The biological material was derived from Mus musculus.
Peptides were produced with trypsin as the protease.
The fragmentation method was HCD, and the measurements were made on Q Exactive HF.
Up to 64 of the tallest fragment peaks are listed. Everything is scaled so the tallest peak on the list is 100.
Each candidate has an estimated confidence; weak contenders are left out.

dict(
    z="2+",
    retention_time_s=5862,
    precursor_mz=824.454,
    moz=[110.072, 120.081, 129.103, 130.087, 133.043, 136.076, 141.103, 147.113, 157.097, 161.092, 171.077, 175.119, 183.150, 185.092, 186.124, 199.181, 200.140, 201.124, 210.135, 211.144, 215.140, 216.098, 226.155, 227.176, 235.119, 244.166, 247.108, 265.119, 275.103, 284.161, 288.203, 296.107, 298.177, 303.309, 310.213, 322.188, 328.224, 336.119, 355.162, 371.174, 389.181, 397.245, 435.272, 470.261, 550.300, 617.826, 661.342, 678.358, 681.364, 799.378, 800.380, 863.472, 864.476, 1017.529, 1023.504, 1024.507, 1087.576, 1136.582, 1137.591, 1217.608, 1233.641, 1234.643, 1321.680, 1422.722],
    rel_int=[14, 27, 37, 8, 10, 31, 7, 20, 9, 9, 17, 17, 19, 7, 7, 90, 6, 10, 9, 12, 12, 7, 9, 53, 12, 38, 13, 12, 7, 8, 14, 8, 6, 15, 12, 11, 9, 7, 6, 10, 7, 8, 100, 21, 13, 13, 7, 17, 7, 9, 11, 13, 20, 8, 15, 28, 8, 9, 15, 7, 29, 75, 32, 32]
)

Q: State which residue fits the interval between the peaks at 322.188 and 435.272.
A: That is a gap of 113.084, so it matches leucine or isoleucine (L/I) (residue mass 113.084).

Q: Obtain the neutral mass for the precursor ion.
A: By the relation M = (m/z − 1.00728) × 2, M is 1646.893 Da.

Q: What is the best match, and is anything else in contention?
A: {"ILTSPLC[Carbamidomethyl]K[Carbamidomethyl]QDLRF": "90%"}

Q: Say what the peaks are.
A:
120.081 Imm-F
133.043 Imm-C(cam)
199.181 a2
227.176 b2
298.177 SPL internal
310.213 b3-H2O
322.188 y2
328.224 b3
371.174 PLC[Carbamidomethyl] internal
397.245 b4-H2O
435.272 y3
550.300 y4
678.358 y5
799.378 PLC[Carbamidomethyl]K[Carbamidomethyl]QD internal
863.472 y6
1023.504 y7
1136.582 y8
1233.641 y9